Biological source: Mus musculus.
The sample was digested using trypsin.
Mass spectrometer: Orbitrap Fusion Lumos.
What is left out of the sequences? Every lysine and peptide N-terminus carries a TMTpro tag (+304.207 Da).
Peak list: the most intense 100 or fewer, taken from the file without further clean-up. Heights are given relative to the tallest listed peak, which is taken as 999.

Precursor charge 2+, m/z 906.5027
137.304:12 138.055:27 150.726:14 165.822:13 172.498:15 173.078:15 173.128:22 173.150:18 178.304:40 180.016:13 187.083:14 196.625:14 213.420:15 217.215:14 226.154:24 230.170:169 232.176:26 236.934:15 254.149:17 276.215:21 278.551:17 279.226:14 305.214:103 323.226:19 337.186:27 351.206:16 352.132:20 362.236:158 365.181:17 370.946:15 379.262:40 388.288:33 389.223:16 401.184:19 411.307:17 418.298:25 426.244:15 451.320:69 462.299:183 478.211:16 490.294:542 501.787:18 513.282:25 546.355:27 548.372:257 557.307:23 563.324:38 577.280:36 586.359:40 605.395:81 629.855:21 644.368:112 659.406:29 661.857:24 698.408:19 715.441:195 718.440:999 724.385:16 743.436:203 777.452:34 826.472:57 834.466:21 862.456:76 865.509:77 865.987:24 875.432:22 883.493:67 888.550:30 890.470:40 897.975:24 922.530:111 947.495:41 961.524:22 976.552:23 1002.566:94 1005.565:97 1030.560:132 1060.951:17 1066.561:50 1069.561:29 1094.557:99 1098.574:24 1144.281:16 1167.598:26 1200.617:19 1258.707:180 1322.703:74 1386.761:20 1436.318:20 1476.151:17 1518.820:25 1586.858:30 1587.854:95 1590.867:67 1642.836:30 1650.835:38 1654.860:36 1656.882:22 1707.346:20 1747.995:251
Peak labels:
y1+ +K	451.320
y2+ +P	548.372
y3+ +G	605.395
y4+ +P[Oxidation]	718.440
y5+ +F	865.509
y6+ +G	922.530
y7+ +M[Oxidation]	1069.561
y10+ +PGV	1322.703
y10++	661.857
b1+ +G	362.236
b2+ +Q	490.294
b4+ +PG	644.368
b5+ +V	743.436
b6+ +M[Oxidation]	890.470
b7+ +G	947.495
b8+ +F	1094.557
y7-CH4SO+	1005.565
y10-CH4SO+	1258.707
y10-CH4SO++	629.855
y11-CH4SO+	1386.761
b6-CH4SO+	826.472
b7-CH4SO+	883.493
b8-CH4SO+	1030.560
a2+	462.299
a5+	715.441
a8+	1066.561
internal PGV	254.149
internal M[Oxidation]GF	352.132
internal PGVM[Oxidation]	401.184
intact tag	305.214
Candidates:
#1 GQPGVM[Oxidation]GFP[Oxidation]GPK	0.90
Elemental formula: C69[13C]14H132N16[15N]4O22S | Explained intensity: 65% | Bonds covered: 10 of 11 | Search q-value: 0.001 | Precursor neutral mass: 1810.991 Da | Stretches of unproven order: P3-G4